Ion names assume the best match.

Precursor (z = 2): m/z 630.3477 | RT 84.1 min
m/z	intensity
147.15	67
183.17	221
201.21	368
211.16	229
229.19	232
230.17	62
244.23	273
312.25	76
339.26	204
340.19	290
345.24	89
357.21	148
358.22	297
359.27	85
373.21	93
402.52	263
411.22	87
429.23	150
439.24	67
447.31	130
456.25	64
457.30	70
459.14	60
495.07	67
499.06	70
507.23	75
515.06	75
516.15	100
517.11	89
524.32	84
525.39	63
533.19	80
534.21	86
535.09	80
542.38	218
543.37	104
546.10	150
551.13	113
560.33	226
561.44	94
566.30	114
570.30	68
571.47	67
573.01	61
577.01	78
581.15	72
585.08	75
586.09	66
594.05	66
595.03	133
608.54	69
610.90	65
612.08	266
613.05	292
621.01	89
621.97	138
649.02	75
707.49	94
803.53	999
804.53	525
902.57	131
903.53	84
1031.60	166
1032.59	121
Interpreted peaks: 803.53 is y7 | 804.53 is y7 iso1 | 201.21 is a2 | 358.22 is b3 | 340.19 is b3-H2O | 244.23 is y2 | 402.52 is y7²⁺ | 229.19 is b2 | 211.16 is b2-H2O | 339.26 is y3-H2O | 1031.60 is y9 | 429.23 is a4 | 357.21 is y3 | 902.57 is y8 | 1032.59 is y9 iso1 | 359.27 is b3 iso1 | 457.30 is b4 | 147.15 is y1 | 439.24 is b4-H2O
Proposed sequence: EVQ(deam)VPTFTIPK
Estimated probability: 70%

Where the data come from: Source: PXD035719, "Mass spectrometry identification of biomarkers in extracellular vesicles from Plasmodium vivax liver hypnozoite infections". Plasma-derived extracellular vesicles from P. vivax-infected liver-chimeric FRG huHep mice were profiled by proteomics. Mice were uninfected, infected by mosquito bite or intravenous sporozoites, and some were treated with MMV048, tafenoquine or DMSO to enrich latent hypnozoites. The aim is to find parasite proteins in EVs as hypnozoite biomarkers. The digest was prepared with trypsin. Acquisition: HCD on Orbitrap Fusion Lumos. Low-resolution MS/MS; allow 0.5 m/z on fragment masses.